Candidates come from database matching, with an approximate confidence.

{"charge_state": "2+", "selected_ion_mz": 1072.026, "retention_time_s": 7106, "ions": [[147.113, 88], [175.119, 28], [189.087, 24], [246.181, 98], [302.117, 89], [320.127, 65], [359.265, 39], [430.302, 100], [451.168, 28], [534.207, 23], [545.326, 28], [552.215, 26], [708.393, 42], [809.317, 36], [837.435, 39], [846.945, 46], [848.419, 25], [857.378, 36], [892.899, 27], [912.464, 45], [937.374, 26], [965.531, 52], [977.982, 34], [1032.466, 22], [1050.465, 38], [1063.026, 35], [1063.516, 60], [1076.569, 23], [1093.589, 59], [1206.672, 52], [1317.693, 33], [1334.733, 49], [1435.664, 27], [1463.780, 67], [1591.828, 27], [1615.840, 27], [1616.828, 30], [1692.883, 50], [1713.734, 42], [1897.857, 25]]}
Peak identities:
mz,ion
147.113,y_1
189.087,b_2
246.181,y_2
302.117,b_3-H2O
320.127,b_3
359.265,y_3
430.302,y_4
451.168,b_4
534.207,b_5-H2O
545.326,y_5
552.215,b_5
708.393,y_6
809.317,b_7
837.435,y_7
846.945,y_14 2+
857.378,b_14 2+
892.899,b_15 2+
912.464,y_15 2+
937.374,b_8
965.531,y_8
977.982,y_16 2+
1050.465,b_9
1063.026,prec-H2O 2+
1063.516,prec-NH3 2+
1076.569,y_9-NH3
1093.589,y_9
1206.672,y_10
1317.693,y_11-NH3
1334.733,y_11
1435.664,b_12
1463.780,y_12
1591.828,y_13
1692.883,y_14
1713.734,b_14
1897.857,b_16
Top hit: STMMTQEQIQKEYDALVK 99%
Elemental formula: C91H151N23O32S2 | Bond coverage: 16 of 17 | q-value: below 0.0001 | Organism: Homo sapiens | Precursor neutral mass: 2142.037 Da

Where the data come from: Species in the dataset: Homo sapiens and Mus musculus. The digestion used trypsin. Measured on Q Exactive.